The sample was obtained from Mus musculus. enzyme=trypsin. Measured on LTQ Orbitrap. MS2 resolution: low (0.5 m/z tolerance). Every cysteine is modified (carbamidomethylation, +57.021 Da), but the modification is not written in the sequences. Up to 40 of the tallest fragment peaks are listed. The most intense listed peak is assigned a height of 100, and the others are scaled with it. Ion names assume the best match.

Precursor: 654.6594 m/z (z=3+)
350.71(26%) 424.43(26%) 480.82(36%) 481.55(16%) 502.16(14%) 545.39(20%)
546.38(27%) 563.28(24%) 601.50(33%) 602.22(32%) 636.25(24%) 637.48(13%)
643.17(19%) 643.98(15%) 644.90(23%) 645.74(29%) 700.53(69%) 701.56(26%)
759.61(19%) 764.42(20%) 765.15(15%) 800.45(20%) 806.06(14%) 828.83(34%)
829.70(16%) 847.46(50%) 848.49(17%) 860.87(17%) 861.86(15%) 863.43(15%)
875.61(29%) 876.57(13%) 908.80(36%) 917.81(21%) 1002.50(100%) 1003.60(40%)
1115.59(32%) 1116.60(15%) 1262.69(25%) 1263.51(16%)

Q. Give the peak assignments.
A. 563.28 y(4), 350.71 y(5)++ +H, 847.46 y(6) +F, 424.43 y(6)++, 480.82 y(7)++ +I, 602.22 y(10)++ +AGD, 860.87 y(14)++, 545.39 b(4), 1002.50 b(9), 502.16 b(9)++, 1115.59 b(10) +I, 1262.69 b(11) +F, 700.53 b(12)++ +H, 764.42 b(13)++ +Q, 828.83 b(14)++ +Q, 908.80 b(15)++ +C, 848.49 y(6) 13C, 1003.60 b(9) 13C, 1116.60 b(10) 13C, 1263.51 b(11) 13C

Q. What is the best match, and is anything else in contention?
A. LQFRDVAGDIFHQQCK 99%

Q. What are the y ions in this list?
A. y4, y5, y6, y7, y10 and y14.

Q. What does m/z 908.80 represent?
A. What appears at m/z 908.80 is b(15)++, namely the first 15 residues (LQFRDVAGDIFHQQC), charge 2+.